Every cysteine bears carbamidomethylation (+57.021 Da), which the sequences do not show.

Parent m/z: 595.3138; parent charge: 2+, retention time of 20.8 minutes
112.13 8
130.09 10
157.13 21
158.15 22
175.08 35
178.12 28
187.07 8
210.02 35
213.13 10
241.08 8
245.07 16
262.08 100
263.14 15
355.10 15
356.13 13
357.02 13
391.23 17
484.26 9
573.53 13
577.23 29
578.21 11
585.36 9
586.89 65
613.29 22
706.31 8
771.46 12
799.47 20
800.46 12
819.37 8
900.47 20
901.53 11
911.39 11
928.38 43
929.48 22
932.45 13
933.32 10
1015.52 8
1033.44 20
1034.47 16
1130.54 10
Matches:
1. EKLNQEVSSR: leaning
2. RFSSRFFSR: doubtful
Peak identities, assuming the first:
mz,ion
157.13,y1-H2O
158.15,y1-NH3
175.08,y1
241.08,b2-NH3
245.07,y2-NH3
262.08,y2
577.23,y5
578.21,y5 isotope
613.29,b5
819.37,y7
900.47,a8
911.39,b8-NH3
928.38,b8
929.48,b8 isotope
932.45,y8
933.32,y8 isotope
1015.52,b9

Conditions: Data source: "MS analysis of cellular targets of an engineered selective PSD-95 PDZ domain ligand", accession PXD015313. This sample is of Rattus norvegicus origin. Conditions of this sample: strain: Sprague-Dawley; material: brain lysate pull-down; extract: streptavidin pull-down, in-gel tryptic digest. Digestion enzyme: trypsin. The instrument was Orbitrap Fusion Lumos, and the fragmentation method was HCD. Fragment masses are of low resolution, good to about 0.5 m/z.